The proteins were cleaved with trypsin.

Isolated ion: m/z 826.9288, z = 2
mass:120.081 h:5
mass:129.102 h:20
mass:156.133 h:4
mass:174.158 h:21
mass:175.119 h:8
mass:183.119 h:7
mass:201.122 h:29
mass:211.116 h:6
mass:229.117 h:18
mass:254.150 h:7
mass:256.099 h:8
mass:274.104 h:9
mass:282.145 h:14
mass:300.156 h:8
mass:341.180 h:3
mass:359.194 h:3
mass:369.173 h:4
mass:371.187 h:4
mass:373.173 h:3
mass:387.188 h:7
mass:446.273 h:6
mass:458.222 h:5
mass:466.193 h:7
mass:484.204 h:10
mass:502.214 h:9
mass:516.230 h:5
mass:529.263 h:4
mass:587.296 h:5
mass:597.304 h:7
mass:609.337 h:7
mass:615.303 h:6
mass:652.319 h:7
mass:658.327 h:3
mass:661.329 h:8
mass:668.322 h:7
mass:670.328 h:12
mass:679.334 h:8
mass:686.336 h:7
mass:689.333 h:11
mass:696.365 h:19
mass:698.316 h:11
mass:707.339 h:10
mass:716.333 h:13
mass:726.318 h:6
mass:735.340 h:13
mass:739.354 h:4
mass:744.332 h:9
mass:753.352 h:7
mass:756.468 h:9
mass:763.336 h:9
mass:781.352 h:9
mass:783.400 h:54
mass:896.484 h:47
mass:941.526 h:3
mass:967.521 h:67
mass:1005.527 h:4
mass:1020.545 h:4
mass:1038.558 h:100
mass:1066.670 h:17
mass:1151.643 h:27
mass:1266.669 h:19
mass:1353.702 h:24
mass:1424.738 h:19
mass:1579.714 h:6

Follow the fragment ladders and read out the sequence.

The precursor appears at m/z 826.9288 with charge 2+; its neutral mass is 1651.843 Da.

y series from the C-terminal end, starting value H2O + H+ (19.018):
y1 175.119: +156.101 = R
y 446.273: +271.154 = a stretch of undetermined residues
y 609.337: +163.064 = Y
y 696.365: +87.028 = S
y 783.400: +87.035 = S
y 896.484: +113.084 = L/I
y 967.521: +71.037 = A
y 1038.558: +71.037 = A
y 1151.643: +113.085 = L/I
y 1266.669: +115.026 = D
y 1353.702: +87.033 = S
y 1424.738: +71.036 = A
Last y ion to whole peptide (MH+): 228.11 = a gap consistent with D + L/I, or E + V, or M + P

Beginning at a proton (1.007), read the b ions from the N-terminus:
b2 229.117: +228.110 = a gap consistent with D + L/I, or E + V, or M + P
b3 300.156: +71.039 = A
b4 387.188: +87.032 = S
b5 502.214: +115.026 = D
b6 615.303: +113.089 = L/I
b7 686.336: +71.033 = A

Together the steps give [gap 228.110]ASDLAALSSY[gap 271.154]R, with each open stretch written as its mass. Mass does not tell L from I, so L stands for either.

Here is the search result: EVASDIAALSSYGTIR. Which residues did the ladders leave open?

228.110: EV, 228.111 by calculation
271.154: GTI, 271.153 by calculation
Total: 1651.842 Da calculated, 1651.843 Da from the precursor.

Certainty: 99%
Fragment ions:
* 175.119 = y1
* 446.273 = y4
* 609.337 = y5
* 696.365 = y6
* 783.400 = y7
* 896.484 = y8
* 967.521 = y9
* 1038.558 = y10
* 1151.643 = y11
* 1266.669 = y12
* 1353.702 = y13
* 1424.738 = y14
* 229.117 = b2
* 300.156 = b3
* 387.188 = b4
* 502.214 = b5
* 615.303 = b6
* 686.336 = b7
* 1020.545 = y10-H2O
* 282.145 = b3-H2O
* 369.173 = b4-H2O
* 484.204 = b5-H2O
* 668.322 = b7-H2O
* 201.122 = a2
* 359.194 = a4
* 274.104 = internal ASD
* 373.173 = internal VASD